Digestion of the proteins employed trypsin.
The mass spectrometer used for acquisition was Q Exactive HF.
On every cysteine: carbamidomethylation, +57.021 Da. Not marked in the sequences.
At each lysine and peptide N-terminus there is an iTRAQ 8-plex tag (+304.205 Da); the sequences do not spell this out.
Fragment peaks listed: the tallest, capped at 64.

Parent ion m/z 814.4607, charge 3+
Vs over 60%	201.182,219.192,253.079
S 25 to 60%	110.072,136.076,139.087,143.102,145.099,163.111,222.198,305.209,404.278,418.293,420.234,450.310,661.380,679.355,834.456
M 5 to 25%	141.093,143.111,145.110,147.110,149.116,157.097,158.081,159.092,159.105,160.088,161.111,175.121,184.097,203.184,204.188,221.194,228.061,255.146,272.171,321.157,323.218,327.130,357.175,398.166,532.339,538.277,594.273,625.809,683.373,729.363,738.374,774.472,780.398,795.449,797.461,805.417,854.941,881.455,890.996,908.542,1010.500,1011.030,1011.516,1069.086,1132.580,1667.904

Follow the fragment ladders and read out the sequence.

The neutral mass calculated from the precursor m/z 814.4607 and charge 3+ is 2440.360 Da.

y series, reading in from the C-terminus, initial value water plus a proton (19.018):
y1 175.121: +156.103 = R
y2 272.171: +97.050 = P
y(n) 679.355: +407.184 = an unresolved gap
y(n) 780.398: +101.043 = T
y(n) 881.455: +101.057 = T
y(n) 1010.500: +129.045 = E
y(n) 1667.904: +657.404 = an unresolved gap
From: last y ion; to: whole peptide (MH+); difference: 773.46 = an unresolved gap

Series: b; read from: N-terminus; start: a proton (1.007):
b1 404.278: +403.271 = V with the terminal +304.21
b2 532.339: +128.061 = Q
b3 661.380: +129.041 = E
b4 774.472: +113.092 = L/I

The steps fix VQEL<657.404>ETT<407.184>PR, where a mass stands for residues that they leave open. Each L may be isoleucine.

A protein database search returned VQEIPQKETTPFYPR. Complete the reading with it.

657.404: PQK[+304.2054], 657.412 by calculation
407.184: PFY, 407.185 by calculation
Its calculated mass is 2440.358 Da, and the precursor gives 2440.360.

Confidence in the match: 99%
Fragment matches: {"y1": 175.121, "y2": 272.171, "y5": 679.355, "y6": 780.398, "y7": 881.455, "y8": 1010.500, "y11": 1667.904, "y11²⁺": 834.456, "y12²⁺": 890.996, "b1": 404.278, "b2": 532.339, "b3": 661.380, "b4": 774.472, "y2-NH3": 255.146, "y14-NH3²⁺": 1011.030, "Imm-Y": 136.076}